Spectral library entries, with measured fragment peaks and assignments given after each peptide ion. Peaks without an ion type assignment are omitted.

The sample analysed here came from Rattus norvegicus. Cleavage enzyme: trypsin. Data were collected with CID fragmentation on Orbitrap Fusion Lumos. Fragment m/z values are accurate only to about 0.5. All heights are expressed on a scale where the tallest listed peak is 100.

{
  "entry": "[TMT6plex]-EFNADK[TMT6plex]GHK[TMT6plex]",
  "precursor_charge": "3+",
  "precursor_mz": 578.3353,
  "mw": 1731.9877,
  "peak_list": [[359.2,5,"b1"],[376.2,11,"y1"],[464.4,100,"y4++"],[521.7,3,"y5++"],[557.4,9,"y6++"],[572.4,25,"parent-H2O+++"],[610.8,4,"b7++"],[614.4,3,"y7++"],[620.3,3,"b3"],[687.8,10,"y8++"],[806.3,48,"b5"],[807.3,12,"b5 isotope"]]
}
Confidence in the match: secure, 99%

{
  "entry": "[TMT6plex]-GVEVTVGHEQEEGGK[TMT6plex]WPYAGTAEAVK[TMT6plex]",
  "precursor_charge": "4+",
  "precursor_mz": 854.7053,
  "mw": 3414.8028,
  "peak_list": [[376.2,22,"y1"],[475.3,23,"y2"],[505.0,15,"b8++"],[546.3,30,"y3"],[569.5,29,"b9++"],[633.5,23,"b10++"],[666.0,47,"b15+++"],[675.4,36,"y4"],[728.1,100,"b16+++"],[746.4,21,"y5"],[762.6,30,"b12++"],[814.9,61,"b18+++"],[838.5,74,"b19+++"],[871.5,20,"b7"],[904.5,28,"y7"],[914.9,51,"b22+++"],[947.3,39,"y14++"],[975.6,30,"y8"],[981.5,86,"b24+++"],[998.3,21,"b15++"],[1011.8,26,"y15++"],[1076.4,27,"y16++"],[1091.4,38,"b16++"],[1235.7,24,"y10"],[1236.7,19,"y10 isotope"]]
}
Confidence in the match: secure, 99%

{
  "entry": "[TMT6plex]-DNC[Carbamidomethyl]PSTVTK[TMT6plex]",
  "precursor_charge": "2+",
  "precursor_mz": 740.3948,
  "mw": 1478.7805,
  "peak_list": [[345.2,22,"b1"],[376.2,17,"y1"],[459.3,8,"b2"],[477.4,25,"y2"],[576.3,49,"y3"],[591.3,27,"a3"],[619.2,42,"b3"],[731.6,100,"parent-H2O++"],[861.5,60,"y6"],[886.3,8,"b6-H2O"],[1003.5,18,"b7"],[1021.6,12,"y7"],[1104.5,16,"b8"],[1135.6,33,"y8"]]
}
Confidence in the match: secure, 99%

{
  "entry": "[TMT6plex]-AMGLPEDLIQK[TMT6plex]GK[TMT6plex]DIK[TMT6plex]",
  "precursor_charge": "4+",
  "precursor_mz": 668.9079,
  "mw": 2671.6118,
  "peak_list": [[489.3,23,"y2 or b3"],[510.1,14,"y5++"],[539.8,8,"y8+++"],[577.5,100,"y9+++"],[602.3,21,"b4"],[603.3,7,"b4 isotope"],[615.9,18,"y10+++"],[729.0,48,"y13+++ or b14+++"],[747.9,7,"y14+++"],[752.5,12,"y7++"],[791.7,13,"y15+++"],[828.5,11,"b6"],[943.5,27,"b7"],[944.5,8,"b7 isotope"],[1036.4,10,"y12++"]]
}
Confidence in the match: secure, 99%